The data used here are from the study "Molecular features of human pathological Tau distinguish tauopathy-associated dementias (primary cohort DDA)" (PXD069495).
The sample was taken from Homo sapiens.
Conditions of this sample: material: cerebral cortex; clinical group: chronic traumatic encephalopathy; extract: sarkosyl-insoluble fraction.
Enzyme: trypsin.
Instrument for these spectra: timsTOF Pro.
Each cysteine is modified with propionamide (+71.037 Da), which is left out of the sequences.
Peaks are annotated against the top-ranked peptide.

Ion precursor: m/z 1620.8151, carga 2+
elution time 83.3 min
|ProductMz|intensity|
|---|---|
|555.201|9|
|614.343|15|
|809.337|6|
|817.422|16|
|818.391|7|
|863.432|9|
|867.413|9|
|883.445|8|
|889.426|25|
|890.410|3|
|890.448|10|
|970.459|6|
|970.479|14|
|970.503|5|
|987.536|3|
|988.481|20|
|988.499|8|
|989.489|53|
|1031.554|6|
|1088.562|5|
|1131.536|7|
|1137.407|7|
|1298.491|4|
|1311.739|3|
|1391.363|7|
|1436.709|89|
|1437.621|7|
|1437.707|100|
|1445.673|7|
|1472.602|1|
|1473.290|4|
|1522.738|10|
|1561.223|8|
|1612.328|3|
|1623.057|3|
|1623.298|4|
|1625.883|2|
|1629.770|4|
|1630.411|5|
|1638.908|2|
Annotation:
| m/z | ion |
|---|---|
| 1436.709 | y13 |
| 818.391 | b9 |
| 889.426 | b10 +A |
| 988.499 | b11 +V |
| 1445.673 | b15 |
| 970.479 | b11-18 |
| 1612.328 | precursor-17^2+ |
| 1437.707 | y13 isotope |
First choice: VLSSSGSEAAVPSVCFLVPPPNQEAQEAVTR
Confidence: 0.60
Could also be: anything else (confidence 0.40)